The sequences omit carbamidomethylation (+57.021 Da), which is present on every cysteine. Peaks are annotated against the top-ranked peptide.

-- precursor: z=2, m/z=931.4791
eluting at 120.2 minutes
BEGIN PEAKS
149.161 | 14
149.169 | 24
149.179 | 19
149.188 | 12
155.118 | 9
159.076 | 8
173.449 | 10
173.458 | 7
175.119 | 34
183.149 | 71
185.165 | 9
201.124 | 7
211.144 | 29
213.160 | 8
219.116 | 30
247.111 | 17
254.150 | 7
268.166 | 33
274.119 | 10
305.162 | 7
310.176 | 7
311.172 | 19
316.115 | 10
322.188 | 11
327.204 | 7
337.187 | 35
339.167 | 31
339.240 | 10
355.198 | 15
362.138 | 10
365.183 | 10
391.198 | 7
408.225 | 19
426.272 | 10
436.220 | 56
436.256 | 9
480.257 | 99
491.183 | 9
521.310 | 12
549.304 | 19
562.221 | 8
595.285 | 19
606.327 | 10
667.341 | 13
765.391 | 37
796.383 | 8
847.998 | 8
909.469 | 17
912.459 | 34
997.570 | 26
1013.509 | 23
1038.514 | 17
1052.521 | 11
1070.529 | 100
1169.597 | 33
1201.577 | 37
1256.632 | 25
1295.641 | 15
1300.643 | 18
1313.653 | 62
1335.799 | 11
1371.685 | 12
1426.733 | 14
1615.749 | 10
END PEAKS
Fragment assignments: 175.119 y1 | 322.188 y2 | 480.257 y4 | 595.285 y5 | 765.391 y7 | 912.459 y8 | 1013.509 y9 | 1070.529 y10 | 1169.597 y11 | 1256.632 y12 | 1313.653 y13 | 1426.733 y14 | 339.167 b3 | 436.220 b4 | 549.304 b5 | 606.327 b6 | 305.162 y2-NH3 | 1052.521 y10-H2O | 1295.641 y13-H2O | 311.172 a3 | 408.225 a4 | 521.310 a5 | 159.076 int. GT | 183.149 int. LP-CO | 211.144 int. LP | 268.166 int. PLG | 355.198 int. PLGS
Interpretation: [Gln->pyro-Glu]-QNLPLGSVGTFGIDGTFR [99%]
Modified residues: cyclisation to pyroglutamate on the N-terminus; Elemental formula: C84H128N22O26; Calculated mass: 1860.9370 Da; Intensity explained: 63%; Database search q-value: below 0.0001; Taxon: Fusobacterium nucleatum; Measured neutral mass: 1860.944 Da; Stretches of unproven order: Q1-L3, G12-I13, G15-T16

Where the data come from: Species: Fusobacterium nucleatum subsp. nucleatum ATCC 23726. Sample details: strain: ATCC 23726; material: cells; genome: NZ_CP028109.1. The enzyme used for digestion was trypsin. Data were collected with HCD fragmentation on Orbitrap Fusion.